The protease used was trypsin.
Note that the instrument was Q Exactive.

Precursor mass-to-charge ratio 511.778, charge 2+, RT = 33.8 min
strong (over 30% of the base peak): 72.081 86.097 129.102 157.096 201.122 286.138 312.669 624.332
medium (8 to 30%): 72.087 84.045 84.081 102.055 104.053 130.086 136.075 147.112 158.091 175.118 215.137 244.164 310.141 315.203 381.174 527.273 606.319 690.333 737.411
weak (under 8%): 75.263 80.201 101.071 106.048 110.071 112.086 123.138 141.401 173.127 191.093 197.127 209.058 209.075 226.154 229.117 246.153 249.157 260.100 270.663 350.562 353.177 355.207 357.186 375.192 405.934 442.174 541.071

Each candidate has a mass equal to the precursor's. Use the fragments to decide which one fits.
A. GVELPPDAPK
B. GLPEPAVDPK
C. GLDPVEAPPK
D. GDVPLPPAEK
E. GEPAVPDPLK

Candidate A.

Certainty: confident, 99%
Annotation: 147.112 y1 | 244.164 y2 | 315.203 y3 | 527.273 y5 | 624.332 y6 | 312.669 y6++ | 737.411 y7 | 157.096 b2 | 286.138 b3 | 130.086 y1-NH3 | 226.154 y2-H2O | 606.319 y6-H2O | 690.333 b7-H2O | 129.102 a2 | 201.122 int(VE-CO) | 229.117 int(VE) | 381.174 int(PPDA) | 72.081 V immonium | 84.045 E-H2O immonium | 84.081 K-NH3 immonium | 86.097 L/I immonium | 102.055 E immonium